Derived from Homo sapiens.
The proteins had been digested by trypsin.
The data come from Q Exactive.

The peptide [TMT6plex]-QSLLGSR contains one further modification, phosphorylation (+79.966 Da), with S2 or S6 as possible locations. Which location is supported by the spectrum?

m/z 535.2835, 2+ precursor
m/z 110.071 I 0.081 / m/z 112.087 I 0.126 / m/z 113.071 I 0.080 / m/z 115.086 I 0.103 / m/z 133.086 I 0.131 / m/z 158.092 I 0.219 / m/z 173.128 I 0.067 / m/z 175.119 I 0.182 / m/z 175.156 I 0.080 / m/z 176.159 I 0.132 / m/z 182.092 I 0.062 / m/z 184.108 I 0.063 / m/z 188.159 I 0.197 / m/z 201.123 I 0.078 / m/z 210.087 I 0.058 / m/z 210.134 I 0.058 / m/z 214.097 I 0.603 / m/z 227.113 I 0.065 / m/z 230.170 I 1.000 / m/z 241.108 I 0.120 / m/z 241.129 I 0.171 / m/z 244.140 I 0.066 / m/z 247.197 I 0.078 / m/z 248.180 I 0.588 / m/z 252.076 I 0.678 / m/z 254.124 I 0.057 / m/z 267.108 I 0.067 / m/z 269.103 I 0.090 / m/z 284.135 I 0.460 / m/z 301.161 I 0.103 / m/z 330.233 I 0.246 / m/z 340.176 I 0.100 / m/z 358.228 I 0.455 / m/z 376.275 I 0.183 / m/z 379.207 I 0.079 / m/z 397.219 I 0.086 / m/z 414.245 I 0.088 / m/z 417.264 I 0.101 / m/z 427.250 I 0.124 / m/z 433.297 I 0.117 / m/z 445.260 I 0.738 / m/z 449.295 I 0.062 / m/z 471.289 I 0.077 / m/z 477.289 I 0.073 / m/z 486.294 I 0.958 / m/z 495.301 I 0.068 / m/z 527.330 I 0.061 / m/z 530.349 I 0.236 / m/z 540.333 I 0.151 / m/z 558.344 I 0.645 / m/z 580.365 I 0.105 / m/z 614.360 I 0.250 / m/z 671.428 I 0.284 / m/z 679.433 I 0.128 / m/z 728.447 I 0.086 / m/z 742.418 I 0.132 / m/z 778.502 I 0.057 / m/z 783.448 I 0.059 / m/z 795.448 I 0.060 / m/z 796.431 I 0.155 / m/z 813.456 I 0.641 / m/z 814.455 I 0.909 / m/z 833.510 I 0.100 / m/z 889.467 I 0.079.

The modified site is S6, giving [TMT6plex]-QSLLGS[Phospho]R. S6, not S2, is consistent with b2 at 445.260, b3 at 558.344 and b4 at 671.428.

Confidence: 99%
Assigned peaks: {"112.09": "R-NH3 immonium", "158.09": "y1-NH3", "175.12": "y1", "230.17": "intact tag", "244.14": "y2-H3PO4", "301.16": "y3-H3PO4", "330.23": "a1", "358.23": "b1", "414.25": "y4-H3PO4", "417.26": "a2", "427.25": "b2-H2O", "445.26": "b2", "486.29": "precursor-H3PO4 2+", "527.33": "y5-H3PO4", "530.35": "a3", "540.33": "b3-H2O", "558.34": "b3", "614.36": "y6-H3PO4", "671.43": "b4", "728.45": "b5"}